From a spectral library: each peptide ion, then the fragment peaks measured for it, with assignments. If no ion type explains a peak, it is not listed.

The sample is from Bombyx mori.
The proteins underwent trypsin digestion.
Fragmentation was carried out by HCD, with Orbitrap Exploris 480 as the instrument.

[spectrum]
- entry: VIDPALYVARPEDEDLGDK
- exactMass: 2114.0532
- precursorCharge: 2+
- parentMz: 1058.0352
mass/charge abundance   Annotation
===================================
169.097     103         int(PA)
185.165     227         a2
213.088     35          int(DP)
213.160     103         b2
262.140     127         y2
282.181     95          int(PAL)
284.124     130         int(DPA)
319.162     255         y3
328.187     125         b3
397.208     62          int(IDPA)
425.241     33          b4
432.246     304         y4
445.245     48          int(PALY)
496.277     99          b5
544.314     29          int(PALYV)
547.271     60          y5
609.362     72          b6
676.315     118         y6
753.856     26          y13^2+
772.433     68          b7
791.341     38          y7
810.398     40          y14^2+
885.441     39          y16-18^2+
894.447     999         y16^2+
951.959     186         y17^2+
999.418     31          y9-18
1008.506    40          y18^2+
1017.439    145         y9
1173.539    54          y10
1244.579    123         y11
1343.645    129         y12
1439.756    83          b13
1488.705    30          y13-18
1506.710    227         y13
1619.798    77          y14
1683.834    153         b15
1690.848    42          y15
1787.888    134         y16
1796.918    47          b16
1853.940    32          b17
1902.908    70          y17
1968.966    40          b18
How sure: near certain

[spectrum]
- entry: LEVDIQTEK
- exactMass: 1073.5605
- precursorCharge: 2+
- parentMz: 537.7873
mass/charge abundance   Annotation
===================================
129.103     95          y1-18
130.087     47          y1-17
147.113     109         y1
201.123     78          int(EV-28)
212.103     54          int(QT-18)
215.102     23          int(VD)
215.139     999         a2
229.119     54          int(EV)
230.114     29          int(QT)
242.150     75          int(IQ)
243.134     648         b2
258.145     35          y2-18
276.155     46          y2
328.186     32          int(VDI)
344.147     48          int(EVD)
357.179     54          int(DIQ)
377.204     283         y3
458.227     40          int(DIQT)
487.254     70          y4-18
488.238     99          y4-17
505.263     144         y4
600.341     26          y5-18
618.347     245         y5
715.367     23          y6-18
733.373     357         y6
814.439     37          y7-18
815.412     32          y7-17
832.443     544         y7
943.482     53          y8-18
961.487     197         y8
How sure: near certain

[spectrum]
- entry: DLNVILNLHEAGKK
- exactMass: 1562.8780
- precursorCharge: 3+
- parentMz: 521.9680
mass/charge abundance   Annotation
===================================
185.165     74          int(VI-28)
186.124     305         int(GK)
199.180     96          int(IL-28)
200.140     52          int(LN-28)
201.124     999         a2
211.108     27          b2-18
213.160     50          int(VI)
214.119     210         int(NV)
227.176     36          int(IL)
228.135     98          int(LN)
229.118     170         b2
267.111     25          int(HE)
325.151     35          b3-18
327.204     79          int(LNV)
341.219     46          int(ILN)
343.161     111         b3
403.265     57          y4
442.231     26          b4
448.753     55          y8^2+
496.293     22          y9-18^2+
505.295     124         y9^2+
532.311     48          y5
561.839     91          y10^2+
669.370     131         y6
782.451     65          b7
896.496     138         y8
1009.582    172         y9
1122.657    78          y10
How sure: near certain